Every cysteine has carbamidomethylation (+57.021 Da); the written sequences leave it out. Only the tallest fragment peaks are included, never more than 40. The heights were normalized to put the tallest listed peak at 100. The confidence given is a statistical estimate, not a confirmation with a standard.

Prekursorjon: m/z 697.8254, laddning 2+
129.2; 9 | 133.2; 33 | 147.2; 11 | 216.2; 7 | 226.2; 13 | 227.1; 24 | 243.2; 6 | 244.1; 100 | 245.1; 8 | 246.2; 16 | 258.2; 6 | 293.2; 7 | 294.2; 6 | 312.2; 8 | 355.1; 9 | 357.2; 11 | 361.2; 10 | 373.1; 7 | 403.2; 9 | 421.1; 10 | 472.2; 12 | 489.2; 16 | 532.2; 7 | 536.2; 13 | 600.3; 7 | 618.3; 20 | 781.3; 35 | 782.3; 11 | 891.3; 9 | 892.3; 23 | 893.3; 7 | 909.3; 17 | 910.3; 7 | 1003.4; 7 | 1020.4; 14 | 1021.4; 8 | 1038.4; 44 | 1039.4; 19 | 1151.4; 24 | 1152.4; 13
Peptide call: DQIEQYEQDVK
Estimated confidence: 99%
Modifications: none; Precursor mass error: +0.1 ppm; Explained intensity: 77%; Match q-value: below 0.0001; From protein: ATP synthase subunit alpha (atpA, Q112Z6); Protein's organism: Trichodesmium erythraeum; Residues whose order the peaks leave open: D1-Q2
Identified fragments: {"y1": 147.2, "a2": 216.2, "b2-H2O": 226.2, "b2-NH3": 227.1, "b2": 244.1, "y2": 246.2, "b3": 357.2, "y3": 361.2, "y4-NH3": 472.2, "y4": 489.2, "y5-H2O": 600.3, "y5": 618.3, "y6": 781.3, "y6 isotope": 782.3, "y7-H2O": 891.3, "y7-NH3": 892.3, "y7-NH3 isotope": 893.3, "y7": 909.3, "y7 isotope": 910.3, "y8-H2O": 1020.4, "y8-H2O isotope": 1021.4, "y8": 1038.4, "y8 isotope": 1039.4, "y9": 1151.4, "y9 isotope": 1152.4}

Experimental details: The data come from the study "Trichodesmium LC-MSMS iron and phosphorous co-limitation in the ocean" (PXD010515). The sample was prepared from Trichodesmium erythraeum IMS101. Experimental condition: strain: IMS101. Peptides were produced with trypsin as the protease. Acquisition was done on Orbitrap Fusion. Low-resolution MS/MS; allow 0.5 m/z on fragment masses.